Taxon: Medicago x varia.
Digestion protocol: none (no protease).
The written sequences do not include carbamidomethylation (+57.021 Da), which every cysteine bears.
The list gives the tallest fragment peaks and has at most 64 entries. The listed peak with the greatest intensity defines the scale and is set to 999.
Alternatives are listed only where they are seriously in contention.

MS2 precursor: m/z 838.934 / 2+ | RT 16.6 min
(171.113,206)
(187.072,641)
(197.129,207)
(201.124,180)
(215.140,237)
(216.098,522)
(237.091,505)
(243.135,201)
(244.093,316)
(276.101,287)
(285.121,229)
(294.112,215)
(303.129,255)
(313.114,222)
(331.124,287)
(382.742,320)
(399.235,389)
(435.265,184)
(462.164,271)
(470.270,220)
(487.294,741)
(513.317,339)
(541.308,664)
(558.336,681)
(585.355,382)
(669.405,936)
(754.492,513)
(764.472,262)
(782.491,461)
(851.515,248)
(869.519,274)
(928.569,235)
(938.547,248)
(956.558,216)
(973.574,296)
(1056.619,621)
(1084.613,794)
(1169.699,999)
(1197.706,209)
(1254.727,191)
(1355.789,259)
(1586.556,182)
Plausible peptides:
  LERAAKLSSQLGEGSM (99%)
Formula: C69H121N21O25S
Monoisotopic mass: 1675.8563 Da
Bonds covered: 13 of 15
Precursor neutral mass: 1675.853 Da
Stretches of unproven order: L1-E2, S15-M16
Annotated peaks:
(171.113,206) int. LG
(187.072,641) int. GE
(197.129,207) unassigned
(201.124,180) int. LS
(215.140,237) a2
(216.098,522) int. SQ
(237.091,505) y2
(243.135,201) b2
(244.093,316) int. GEG
(276.101,287) y3-H2O
(285.121,229) int. SSQ-H2O
(294.112,215) y3
(303.129,255) int. SSQ
(313.114,222) unassigned
(331.124,287) int. GEGS
(382.742,320) unassigned
(399.235,389) b3
(435.265,184) b8++
(462.164,271) y5-H2O
(470.270,220) b4
(487.294,741) unassigned
(513.317,339) a5
(541.308,664) b5
(558.336,681) unassigned
(585.355,382) unassigned
(669.405,936) b6
(754.492,513) a7
(764.472,262) b7-H2O
(782.491,461) b7
(851.515,248) b8-H2O
(869.519,274) b8
(928.569,235) unassigned
(938.547,248) b9-H2O
(956.558,216) b9
(973.574,296) unassigned
(1056.619,621) a10
(1084.613,794) b10
(1169.699,999) a11
(1197.706,209) b11
(1254.727,191) b12
(1355.789,259) unassigned
(1586.556,182) unassigned